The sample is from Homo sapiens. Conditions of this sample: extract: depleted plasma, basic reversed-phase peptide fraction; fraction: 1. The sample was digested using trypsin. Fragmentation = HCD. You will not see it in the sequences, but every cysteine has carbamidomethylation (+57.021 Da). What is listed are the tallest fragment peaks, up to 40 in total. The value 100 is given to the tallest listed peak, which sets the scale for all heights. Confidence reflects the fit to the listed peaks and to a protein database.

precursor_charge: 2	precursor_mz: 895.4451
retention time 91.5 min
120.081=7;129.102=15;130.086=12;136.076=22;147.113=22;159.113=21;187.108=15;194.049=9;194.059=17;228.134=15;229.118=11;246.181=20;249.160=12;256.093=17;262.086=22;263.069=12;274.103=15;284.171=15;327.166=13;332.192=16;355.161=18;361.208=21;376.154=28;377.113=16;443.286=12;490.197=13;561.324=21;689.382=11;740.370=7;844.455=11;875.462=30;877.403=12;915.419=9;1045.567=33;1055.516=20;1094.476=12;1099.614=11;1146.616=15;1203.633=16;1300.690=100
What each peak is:
- 147.113: y1 +K
- 246.181: y2 +V
- 361.208: y3 +D
- 561.324: y5 +SI
- 689.382: y6 +Q
- 875.462: y7 +W
- 1045.567: y9 +GI
- 1146.616: y10 +T
- 1203.633: y11 +G
- 1300.690: y12 +P
- 229.118: b2 +LD
- 376.154: b3 +M[Oxidation]
- 490.197: b4 +N
- 915.419: b9
- 129.102: y1-H2O
- 130.086: y1-NH3
- 262.086: int M[Oxidation]N
- 263.069: int DM[Oxidation]
- 377.113: int DM[Oxidation]N
Assignment: LDM[Oxidation]NPGTGIWQSIDVK, probability 99%
Modifications: oxidation on M3; Chemical formula: C78H124N20O26S; Theoretical neutral mass: 1788.8716 Da; Precursor mass error: +2.2 ppm; Protein: Growth/differentiation factor 8 (MSTN, O14793); Location: 194-209; Organism: Homo sapiens; Measured neutral mass: 1788.876 Da; Residues the ladder does not order: L1-D2, G8-I9, S12-I13